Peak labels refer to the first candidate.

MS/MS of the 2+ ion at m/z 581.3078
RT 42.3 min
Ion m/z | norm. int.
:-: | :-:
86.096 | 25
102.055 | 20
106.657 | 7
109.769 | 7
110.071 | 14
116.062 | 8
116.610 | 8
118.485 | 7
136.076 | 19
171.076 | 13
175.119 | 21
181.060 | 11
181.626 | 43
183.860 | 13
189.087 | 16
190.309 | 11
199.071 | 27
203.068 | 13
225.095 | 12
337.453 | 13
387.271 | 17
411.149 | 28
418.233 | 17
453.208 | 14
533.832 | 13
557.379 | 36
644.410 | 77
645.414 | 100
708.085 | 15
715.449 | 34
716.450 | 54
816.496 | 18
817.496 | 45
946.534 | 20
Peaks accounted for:
m/z 86.096: immonium L/I
m/z 102.055: a1
m/z 175.119: y1
m/z 189.087: a2
m/z 199.071: b2-H2O
m/z 387.271: y3
m/z 557.379: y5
m/z 644.410: y6
m/z 715.449: y7
m/z 816.496: y8
Best candidate: ESETASGILVR
Certainty: 0.99
Modifications: none
Chemical formula: C48H84N14O19
Calculated monoisotopic mass: 1160.6037 Da
Mass error: -2.3 ppm
Measured neutral mass: 1160.601 Da
Order not shown by the fragments: E1-E3, G7-I8, L9-V10

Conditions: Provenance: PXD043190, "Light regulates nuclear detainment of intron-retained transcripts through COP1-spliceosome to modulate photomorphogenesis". Taxonomy: Arabidopsis thaliana. Sample details: genotype: DCS2 overexpression (YFP tag); treatment: immunoprecipitation bait DCS2 (YFP tag). enzyme=trypsin. Acquisition details: instrument Orbitrap Fusion, fragmentation HCD.